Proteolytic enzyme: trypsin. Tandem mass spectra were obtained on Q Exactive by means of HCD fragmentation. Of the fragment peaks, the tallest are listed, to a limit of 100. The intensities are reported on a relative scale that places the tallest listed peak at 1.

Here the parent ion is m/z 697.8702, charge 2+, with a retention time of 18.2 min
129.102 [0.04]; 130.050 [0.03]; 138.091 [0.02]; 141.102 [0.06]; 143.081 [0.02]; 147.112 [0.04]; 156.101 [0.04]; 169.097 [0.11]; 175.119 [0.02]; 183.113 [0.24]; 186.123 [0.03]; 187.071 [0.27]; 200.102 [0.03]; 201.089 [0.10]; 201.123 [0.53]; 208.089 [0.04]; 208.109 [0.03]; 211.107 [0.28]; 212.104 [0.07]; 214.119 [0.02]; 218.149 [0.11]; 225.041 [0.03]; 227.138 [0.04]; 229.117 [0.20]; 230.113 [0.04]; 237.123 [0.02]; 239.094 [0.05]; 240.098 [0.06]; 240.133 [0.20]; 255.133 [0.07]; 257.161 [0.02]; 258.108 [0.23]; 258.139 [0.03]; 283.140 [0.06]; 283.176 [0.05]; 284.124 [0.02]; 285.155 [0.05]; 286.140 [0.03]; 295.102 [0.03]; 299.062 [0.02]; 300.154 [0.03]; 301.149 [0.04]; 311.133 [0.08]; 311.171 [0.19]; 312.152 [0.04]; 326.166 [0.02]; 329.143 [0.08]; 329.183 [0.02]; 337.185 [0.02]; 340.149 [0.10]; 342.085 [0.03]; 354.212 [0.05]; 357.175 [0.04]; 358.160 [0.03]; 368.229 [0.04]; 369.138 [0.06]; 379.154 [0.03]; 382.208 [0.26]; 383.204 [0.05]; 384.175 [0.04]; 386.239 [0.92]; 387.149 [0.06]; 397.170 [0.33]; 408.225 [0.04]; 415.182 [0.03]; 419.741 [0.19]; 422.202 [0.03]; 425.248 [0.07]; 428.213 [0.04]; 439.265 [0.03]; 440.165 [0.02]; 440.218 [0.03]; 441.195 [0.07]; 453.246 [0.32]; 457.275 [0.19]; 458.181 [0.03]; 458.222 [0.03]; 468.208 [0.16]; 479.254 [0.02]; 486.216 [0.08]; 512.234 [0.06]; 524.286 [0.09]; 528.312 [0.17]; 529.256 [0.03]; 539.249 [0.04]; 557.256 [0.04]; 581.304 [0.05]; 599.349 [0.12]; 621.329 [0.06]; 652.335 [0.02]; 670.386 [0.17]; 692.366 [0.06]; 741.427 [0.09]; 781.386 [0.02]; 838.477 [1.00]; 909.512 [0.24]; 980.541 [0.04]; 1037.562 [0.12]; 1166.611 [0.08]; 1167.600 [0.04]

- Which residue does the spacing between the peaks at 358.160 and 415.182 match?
  The residue mass of glycine (G) is 57.021, which matches the gap of 57.022.

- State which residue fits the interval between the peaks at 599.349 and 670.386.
  Spacing 71.037 -> alanine (A), residue mass 71.037.

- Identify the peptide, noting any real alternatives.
  1. EVEGAAPAAAAAPAAK 99%

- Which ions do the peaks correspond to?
  129.102 → y1-H2O
141.102 → internal AP-CO
143.081 → internal AA
147.112 → y1
169.097 → internal AP
187.071 → internal EG
200.102 → internal GAA
201.123 → a2
211.107 → b2-H2O
214.119 → internal AAA
218.149 → y2
229.117 → b2
240.098 → internal EGA-H2O
240.133 → internal AAP
258.108 → internal EGA
285.155 → internal AAAA
286.140 → internal VEG
311.171 → internal AAPA
329.143 → internal EGAA
340.149 → b3-H2O
357.175 → internal VEGA
358.160 → b3
368.229 → y4-H2O
382.208 → internal PAAAA
386.239 → y4
397.170 → b4-H2O
415.182 → b4
419.741 → y10++
453.246 → internal PAAAAA
457.275 → y5
458.222 → a5
468.208 → b5-H2O
486.216 → b5
528.312 → y6
529.256 → a6
539.249 → b6-H2O
557.256 → b6
599.349 → y7
670.386 → y8
741.427 → y9
838.477 → y10
909.512 → y11
980.541 → y12
1037.562 → y13
1166.611 → y14